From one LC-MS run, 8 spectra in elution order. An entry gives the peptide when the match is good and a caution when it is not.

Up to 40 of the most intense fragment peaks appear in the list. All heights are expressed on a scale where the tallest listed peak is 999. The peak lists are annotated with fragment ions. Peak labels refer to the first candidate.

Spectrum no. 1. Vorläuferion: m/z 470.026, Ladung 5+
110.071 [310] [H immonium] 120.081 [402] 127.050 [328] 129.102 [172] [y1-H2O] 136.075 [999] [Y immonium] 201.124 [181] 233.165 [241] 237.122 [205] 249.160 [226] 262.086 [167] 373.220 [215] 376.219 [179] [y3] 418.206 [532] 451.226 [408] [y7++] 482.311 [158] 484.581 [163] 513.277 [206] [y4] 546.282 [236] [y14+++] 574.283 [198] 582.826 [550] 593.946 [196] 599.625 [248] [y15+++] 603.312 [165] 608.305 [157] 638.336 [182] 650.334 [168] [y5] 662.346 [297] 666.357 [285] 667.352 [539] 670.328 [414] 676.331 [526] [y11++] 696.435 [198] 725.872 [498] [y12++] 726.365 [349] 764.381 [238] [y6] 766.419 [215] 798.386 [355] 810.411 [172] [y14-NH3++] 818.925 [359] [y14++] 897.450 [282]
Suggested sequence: GDIYTC[Carbamidomethyl]SVVHEALHNHHTQK
Probability correct: 90%
Calculated mass: 2345.0971 Da

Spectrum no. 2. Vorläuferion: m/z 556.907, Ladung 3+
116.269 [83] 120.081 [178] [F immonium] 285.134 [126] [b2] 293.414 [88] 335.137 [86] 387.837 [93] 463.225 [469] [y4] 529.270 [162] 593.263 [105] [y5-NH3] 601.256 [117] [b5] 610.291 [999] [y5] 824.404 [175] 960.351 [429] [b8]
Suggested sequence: FHGC[Carbamidomethyl]VDEDVFNSSR
Probability correct: 90%
Calculated mass: 1667.6998 Da

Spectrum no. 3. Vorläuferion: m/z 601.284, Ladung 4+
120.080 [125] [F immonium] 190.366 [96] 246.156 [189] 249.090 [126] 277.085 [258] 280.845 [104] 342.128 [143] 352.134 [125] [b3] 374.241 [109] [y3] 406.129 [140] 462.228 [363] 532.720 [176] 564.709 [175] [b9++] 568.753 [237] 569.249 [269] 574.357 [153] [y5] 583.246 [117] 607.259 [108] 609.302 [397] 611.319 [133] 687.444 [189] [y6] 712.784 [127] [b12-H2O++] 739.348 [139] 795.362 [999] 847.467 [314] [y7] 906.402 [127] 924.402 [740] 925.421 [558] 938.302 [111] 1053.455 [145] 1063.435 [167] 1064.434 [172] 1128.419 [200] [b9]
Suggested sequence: M[Oxidation]GFC[Carbamidomethyl]TDREDINSLC[Carbamidomethyl]LTVVQK
Probability correct: 90%
Calculated mass: 2401.1076 Da

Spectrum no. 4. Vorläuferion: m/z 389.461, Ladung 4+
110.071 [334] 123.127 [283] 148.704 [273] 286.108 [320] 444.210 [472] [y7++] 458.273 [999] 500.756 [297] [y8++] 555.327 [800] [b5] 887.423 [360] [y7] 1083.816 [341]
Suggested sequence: RTPTVLYYEGISR
Probability correct: 60%

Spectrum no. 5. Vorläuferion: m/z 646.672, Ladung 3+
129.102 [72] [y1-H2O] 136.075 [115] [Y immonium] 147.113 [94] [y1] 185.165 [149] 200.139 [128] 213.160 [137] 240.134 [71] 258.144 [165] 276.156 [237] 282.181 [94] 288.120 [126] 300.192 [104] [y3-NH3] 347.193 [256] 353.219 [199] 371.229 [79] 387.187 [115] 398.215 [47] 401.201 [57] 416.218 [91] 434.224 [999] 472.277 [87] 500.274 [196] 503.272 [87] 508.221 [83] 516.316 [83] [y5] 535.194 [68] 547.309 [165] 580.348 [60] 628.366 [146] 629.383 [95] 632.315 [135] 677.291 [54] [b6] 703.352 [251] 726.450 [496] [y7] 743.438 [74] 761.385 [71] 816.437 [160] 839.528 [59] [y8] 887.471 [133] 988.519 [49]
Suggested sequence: STC[Carbamidomethyl]TINYSTALPLAQGIK
Probability correct: 90%
Calculated mass: 1936.9928 Da

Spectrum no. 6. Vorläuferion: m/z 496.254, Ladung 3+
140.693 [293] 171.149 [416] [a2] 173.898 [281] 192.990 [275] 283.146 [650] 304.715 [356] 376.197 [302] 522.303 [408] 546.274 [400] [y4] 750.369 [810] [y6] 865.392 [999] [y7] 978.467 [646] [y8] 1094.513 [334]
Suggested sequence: VVFYLDGFHFSR
Probability correct: 90%
Calculated mass: 1485.7405 Da

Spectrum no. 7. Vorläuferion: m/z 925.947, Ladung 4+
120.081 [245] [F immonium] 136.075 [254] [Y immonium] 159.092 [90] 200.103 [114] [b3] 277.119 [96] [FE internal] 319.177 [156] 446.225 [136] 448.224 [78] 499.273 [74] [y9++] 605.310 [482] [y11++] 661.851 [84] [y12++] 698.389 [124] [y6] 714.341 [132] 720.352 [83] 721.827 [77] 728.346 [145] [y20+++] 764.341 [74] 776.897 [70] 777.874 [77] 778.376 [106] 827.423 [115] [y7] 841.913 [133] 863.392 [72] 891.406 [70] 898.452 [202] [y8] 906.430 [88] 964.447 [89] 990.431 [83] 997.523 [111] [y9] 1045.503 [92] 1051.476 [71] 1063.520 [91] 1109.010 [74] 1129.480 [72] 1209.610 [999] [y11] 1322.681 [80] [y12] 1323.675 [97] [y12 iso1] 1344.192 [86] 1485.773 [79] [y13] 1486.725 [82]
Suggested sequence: AGAFENLDVVFM[Oxidation]AHPSQENAAYLPDVAEHDVTVK
Probability correct: 90%
Calculated mass: 3699.7515 Da

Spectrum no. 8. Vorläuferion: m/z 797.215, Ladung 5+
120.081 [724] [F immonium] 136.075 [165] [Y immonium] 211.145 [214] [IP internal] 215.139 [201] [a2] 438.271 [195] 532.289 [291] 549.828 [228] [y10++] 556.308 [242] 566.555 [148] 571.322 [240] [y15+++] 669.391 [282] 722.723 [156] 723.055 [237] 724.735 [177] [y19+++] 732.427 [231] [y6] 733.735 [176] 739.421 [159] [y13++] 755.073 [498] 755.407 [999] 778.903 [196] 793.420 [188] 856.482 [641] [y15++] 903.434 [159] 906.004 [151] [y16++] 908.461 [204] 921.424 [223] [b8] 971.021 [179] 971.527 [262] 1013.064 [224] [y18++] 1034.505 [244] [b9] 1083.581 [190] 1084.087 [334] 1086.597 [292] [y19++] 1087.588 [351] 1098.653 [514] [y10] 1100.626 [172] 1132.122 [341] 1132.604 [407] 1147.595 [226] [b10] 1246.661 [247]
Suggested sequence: ELTGLEDYLLLAC[Carbamidomethyl]DGFFDVVPHHEIPGLVHGHLLR
Probability correct: 90%
Calculated mass: 3981.0247 Da

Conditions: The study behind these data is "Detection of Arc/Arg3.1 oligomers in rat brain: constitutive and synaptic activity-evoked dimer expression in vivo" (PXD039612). Sampled organism(s): Rattus norvegicus. DSG-crosslinked tissue lysates immunoprecipitated (anti-Arc antibody or nanobody), SDS-PAGE, Coomassie-stained bands excised, in-gel trypsin digest; nanoLC C18 with Exploris 480, FAIMS (CV -45/-65 V), DDA. Proteins were proteolysed with trypsin. Acquisition details: instrument Orbitrap Exploris 480, fragmentation HCD.